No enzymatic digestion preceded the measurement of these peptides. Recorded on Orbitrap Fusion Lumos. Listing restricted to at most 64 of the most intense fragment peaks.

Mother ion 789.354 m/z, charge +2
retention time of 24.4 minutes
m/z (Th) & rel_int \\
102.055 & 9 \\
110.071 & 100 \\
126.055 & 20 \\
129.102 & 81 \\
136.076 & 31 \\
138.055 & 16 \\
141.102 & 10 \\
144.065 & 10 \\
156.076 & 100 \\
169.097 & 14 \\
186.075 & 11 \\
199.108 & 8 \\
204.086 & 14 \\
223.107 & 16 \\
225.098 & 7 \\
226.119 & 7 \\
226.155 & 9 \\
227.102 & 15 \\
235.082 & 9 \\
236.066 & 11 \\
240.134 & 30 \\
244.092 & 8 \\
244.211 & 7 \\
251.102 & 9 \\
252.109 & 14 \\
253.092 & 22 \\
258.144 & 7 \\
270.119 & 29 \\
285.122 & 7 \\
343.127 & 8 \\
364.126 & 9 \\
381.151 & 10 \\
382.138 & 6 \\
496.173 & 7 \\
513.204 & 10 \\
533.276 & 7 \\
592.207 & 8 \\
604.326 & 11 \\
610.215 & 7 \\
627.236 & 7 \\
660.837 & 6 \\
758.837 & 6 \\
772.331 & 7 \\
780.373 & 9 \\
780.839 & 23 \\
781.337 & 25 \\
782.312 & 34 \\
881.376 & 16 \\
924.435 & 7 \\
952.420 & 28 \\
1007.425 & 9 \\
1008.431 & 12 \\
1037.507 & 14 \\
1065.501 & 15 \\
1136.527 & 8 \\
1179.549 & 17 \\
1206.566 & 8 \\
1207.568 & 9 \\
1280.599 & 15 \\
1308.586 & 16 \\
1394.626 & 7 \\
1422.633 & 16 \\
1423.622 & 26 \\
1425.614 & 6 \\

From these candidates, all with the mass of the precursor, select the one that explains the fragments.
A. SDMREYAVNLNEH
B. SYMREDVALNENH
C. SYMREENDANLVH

Result: B, SYMREDVALNENH. Matches (b and y ions) = 6 for A, 12 for B and 5 for C.

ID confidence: firm, 99%
Peak labels:
156.076  y(1)+
270.119  y(2)+
513.204  y(4)+
251.102  b(2)+
382.138  b(3)+
782.312  b(6)+
881.376  b(7)+
952.420  b(8)+
1065.501  b(9)+
1179.549  b(10)+
1308.586  b(11)+
1422.633  b(12)+
252.109  y(2)-H2O+
253.092  y(2)-NH3+
381.151  y(3)-H2O+
496.173  y(4)-NH3+
223.107  a(2)+
1037.507  a(9)+
1280.599  a(11)+
1394.626  a(12)+
780.839  precursor-NH3++
244.092  int. NE
102.055  immonium E
110.071  immonium H
136.076  immonium Y
781.337  precursor-NH3++ M+1